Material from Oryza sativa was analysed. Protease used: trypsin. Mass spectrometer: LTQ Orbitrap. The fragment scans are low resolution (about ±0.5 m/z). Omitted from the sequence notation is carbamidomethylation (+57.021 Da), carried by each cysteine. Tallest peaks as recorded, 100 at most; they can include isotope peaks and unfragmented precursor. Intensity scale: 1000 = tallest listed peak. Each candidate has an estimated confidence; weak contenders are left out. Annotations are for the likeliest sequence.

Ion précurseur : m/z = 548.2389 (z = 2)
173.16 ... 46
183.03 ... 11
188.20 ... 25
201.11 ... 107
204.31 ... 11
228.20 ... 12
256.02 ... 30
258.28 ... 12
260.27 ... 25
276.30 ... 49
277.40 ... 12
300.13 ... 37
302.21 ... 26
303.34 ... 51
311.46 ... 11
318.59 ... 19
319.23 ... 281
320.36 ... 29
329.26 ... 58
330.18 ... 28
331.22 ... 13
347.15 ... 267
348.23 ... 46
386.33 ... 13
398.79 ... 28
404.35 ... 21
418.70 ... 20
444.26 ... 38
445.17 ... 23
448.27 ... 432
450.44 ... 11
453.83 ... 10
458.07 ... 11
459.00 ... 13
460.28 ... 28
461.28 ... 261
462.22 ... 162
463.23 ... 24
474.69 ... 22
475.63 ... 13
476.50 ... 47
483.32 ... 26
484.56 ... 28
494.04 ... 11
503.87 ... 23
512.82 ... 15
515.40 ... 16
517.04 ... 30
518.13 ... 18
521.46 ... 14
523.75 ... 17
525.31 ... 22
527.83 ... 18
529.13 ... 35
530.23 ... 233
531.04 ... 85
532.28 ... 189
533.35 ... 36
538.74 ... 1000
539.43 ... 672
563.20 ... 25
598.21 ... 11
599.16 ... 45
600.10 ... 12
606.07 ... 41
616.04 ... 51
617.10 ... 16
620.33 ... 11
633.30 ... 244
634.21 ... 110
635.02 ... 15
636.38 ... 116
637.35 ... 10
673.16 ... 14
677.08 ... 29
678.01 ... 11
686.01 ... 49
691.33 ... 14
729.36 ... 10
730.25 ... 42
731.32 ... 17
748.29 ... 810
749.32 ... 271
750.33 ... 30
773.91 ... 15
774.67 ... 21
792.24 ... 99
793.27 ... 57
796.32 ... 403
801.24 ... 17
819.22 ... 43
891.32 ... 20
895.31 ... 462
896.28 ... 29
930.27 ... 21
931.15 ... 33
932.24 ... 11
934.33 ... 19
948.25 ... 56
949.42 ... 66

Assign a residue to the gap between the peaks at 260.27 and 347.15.
Subtraction gives 86.88, which matches the residue mass of serine (S) (87.03).

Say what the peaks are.
260.27: y2
347.15: y3
636.38: y5
796.32: y6
895.31: y7
448.27: y7²⁺
201.11: b2
300.13: b3
460.28: b4
749.32: b6
949.42: b8
329.26: y3-H2O
173.16: a2
538.74: p-H2O²⁺
637.35: y5 iso1
750.33: b6 iso1
896.28: y7 iso1

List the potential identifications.
#1 AEVCCESLK (prob. 0.99)

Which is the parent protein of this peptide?
Ubiquitin-like 1-activating enzyme E1A (LOC_Os11g30410, Q2R3X8), residues 95 to 103 (other genes whose proteins hold it: 1).